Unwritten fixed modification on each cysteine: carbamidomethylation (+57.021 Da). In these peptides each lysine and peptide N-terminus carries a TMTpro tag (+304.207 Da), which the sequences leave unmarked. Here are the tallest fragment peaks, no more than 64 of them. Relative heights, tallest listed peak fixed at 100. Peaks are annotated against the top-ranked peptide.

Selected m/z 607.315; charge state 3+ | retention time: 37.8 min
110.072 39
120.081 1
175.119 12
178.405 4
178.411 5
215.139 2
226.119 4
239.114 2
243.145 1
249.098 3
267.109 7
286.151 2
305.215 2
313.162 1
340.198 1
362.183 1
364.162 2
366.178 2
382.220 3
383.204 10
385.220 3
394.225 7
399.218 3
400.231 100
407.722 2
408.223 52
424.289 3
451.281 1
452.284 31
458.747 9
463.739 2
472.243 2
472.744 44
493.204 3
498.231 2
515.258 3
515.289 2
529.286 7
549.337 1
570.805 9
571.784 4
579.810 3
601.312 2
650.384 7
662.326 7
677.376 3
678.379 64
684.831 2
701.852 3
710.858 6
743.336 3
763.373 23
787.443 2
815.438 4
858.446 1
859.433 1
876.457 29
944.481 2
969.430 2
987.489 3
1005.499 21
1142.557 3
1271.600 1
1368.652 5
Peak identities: y1 +R 175.119, y3 +PQ 400.231, y4 +D 515.258, y5 +F 662.326, y6 +T 763.373, y7 +L 876.457, y8 +E 1005.499, y9 +H 1142.557, y9²⁺ 571.784, y10 +E 1271.600, y11 +P 1368.652, y11²⁺ 684.831, b1 +F 452.284, b2 +P 549.337, b3 +E 678.379, b4 +H 815.438, b4²⁺ 408.223, b5 +E 944.481, b5²⁺ 472.744, b6²⁺ +L 529.286, b7²⁺ +T 579.810, b9²⁺ +FD 710.858, y2-NH3 286.151, y3-H2O 382.220, y3-NH3 383.204, y4-NH3 498.231, y7-H2O 858.446, y7-NH3 859.433, y8-H2O 987.489, b4-H2O²⁺ 399.218, b5-H2O²⁺ 463.739, b7-H2O²⁺ 570.805, b9-H2O²⁺ 701.852, a1 424.289, a3 650.384, a4 787.443, prec-H2O³⁺ 601.312, int LT 215.139, int PQ 226.119, int EH-CO 239.114, int EH-H2O 249.098, int EH 267.109, int PEH 364.162, int PEHE 493.204, imm(H) 110.072, imm(F) 120.081, whole tag 305.215
Possible sequences:
#1 FPEHELTFDPQR (confidence 99%)
Modified residues: only the fixed ones
Calculated mass: 1818.9225 Da
Explained intensity: 91%
Cleavages seen: 10 of 11
Protein match: Hypoxia up-regulated protein 1 (HYOU1, Q9Y4L1)
Neutral mass: 1818.923 Da
Order not shown by the fragments: P10-Q11

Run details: The sample derives from Homo sapiens. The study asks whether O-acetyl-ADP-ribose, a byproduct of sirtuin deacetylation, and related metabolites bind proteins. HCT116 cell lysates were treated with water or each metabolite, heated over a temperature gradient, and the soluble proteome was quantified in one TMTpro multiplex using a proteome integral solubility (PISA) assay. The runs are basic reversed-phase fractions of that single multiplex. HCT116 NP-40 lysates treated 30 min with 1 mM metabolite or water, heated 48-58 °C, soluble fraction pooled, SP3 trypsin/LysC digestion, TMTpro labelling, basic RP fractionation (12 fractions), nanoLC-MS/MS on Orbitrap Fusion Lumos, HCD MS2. Sample conditions: strain: HCT116; material: cell lysate; extract: soluble fraction after 48-58 °C heat gradient; multiplexed treatments: water control, O-acetyl-ADP-ribose, ADP-ribose, nicotinamide, NAD, AMP (1 mM each). Digestion protease: trypsin. MS instrument: Orbitrap Fusion Lumos | fragmentation: HCD.